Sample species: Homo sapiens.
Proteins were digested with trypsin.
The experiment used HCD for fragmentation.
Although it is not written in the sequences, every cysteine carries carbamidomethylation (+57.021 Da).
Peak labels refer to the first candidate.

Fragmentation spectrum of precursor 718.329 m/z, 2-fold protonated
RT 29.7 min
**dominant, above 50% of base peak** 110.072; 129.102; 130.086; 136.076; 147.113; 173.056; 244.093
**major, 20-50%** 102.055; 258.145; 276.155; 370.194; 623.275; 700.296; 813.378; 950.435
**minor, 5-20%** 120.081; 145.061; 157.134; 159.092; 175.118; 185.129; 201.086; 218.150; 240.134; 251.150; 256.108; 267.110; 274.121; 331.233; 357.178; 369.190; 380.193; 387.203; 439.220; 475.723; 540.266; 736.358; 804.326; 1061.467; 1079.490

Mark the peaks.
147.113 y1 +K | 276.155 y2 +E | 439.220 y3 +Y | 540.266 y4 +T | 700.296 y5 +C | 813.378 y6 +L | 950.435 y7 +H | 475.723 y7^2 | 1079.490 y8 +E | 173.056 b1 +[Carbamyl]-E | 244.093 b2 +A | 357.178 b3 +L | 623.275 b5 +EH | 736.358 b6 +L | 129.102 y1-H2O | 130.086 y1-NH3 | 258.145 y2-H2O | 1061.467 y8-H2O | 145.061 a1 | 157.134 internal AL-CO | 185.129 internal AL | 251.150 internal HL | 267.110 internal EH | 274.121 internal LC | 380.193 internal LEH | 102.055 imm. E | 110.072 imm. H | 136.076 imm. Y

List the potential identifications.
[Carbamyl]-EALEHLCTYEK - secure

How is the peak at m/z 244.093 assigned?
The ion b2 gives the peak at m/z 244.093; it corresponds to the first 2 residues (EA), charge 1+.

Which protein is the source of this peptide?
N-alpha-acetyltransferase 15, NatA auxiliary subunit (NAA15, Q9BXJ9), residues 208 to 218.

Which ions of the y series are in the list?
y1, y2, y3, y4, y5, y6, y7 and y8.